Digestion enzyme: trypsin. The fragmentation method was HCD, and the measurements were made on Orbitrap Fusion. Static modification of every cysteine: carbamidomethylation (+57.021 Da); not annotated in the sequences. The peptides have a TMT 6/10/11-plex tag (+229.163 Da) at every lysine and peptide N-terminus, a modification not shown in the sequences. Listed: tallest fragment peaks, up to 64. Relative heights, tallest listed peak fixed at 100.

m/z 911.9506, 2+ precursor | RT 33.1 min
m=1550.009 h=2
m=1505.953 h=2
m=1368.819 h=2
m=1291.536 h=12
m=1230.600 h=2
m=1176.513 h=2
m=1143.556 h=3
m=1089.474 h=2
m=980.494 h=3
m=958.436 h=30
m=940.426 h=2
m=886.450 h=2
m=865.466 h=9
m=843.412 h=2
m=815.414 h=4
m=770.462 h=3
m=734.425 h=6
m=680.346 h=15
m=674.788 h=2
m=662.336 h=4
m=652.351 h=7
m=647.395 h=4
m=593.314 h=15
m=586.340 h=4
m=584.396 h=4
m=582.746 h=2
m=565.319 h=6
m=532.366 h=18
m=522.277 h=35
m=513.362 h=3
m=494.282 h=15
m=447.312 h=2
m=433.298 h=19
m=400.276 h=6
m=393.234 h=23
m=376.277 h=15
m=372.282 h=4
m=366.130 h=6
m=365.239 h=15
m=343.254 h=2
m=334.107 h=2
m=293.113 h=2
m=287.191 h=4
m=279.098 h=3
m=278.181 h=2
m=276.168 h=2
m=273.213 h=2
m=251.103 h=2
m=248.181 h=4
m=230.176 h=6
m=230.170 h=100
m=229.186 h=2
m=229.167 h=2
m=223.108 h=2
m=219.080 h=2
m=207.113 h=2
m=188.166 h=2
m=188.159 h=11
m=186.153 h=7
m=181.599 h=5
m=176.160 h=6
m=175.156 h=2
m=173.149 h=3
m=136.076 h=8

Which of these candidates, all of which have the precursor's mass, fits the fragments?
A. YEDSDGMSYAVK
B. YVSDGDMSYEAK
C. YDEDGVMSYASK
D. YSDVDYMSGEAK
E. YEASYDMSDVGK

Answer: E
Totals of matched b and y ions: 3 for A, 3 for B, 2 for C, 3 for D and 18 for E.

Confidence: high
Fragment assignments: 136.076 is Y immonium; 219.080 is int MS; 223.108 is int SY-CO; 230.170 is tag ion; 251.103 is int SY; 279.098 is int YD; 334.107 is int DMS; 365.239 is a1; 366.130 is int SYD; 376.277 is y1; 393.234 is b1; 433.298 is y2; 494.282 is a2; 522.277 is b2; 532.366 is y3; 565.319 is a3; 593.314 is b3; 647.395 is y4; 652.351 is a4; 662.336 is b4-H2O; 680.346 is b4; 734.425 is y5; 815.414 is a5; 843.412 is b5; 865.466 is y6; 940.426 is b6-H2O; 958.436 is b6; 980.494 is y7; 1089.474 is b7; 1143.556 is y8; 1176.513 is b8; 1230.600 is y9; 1291.536 is b9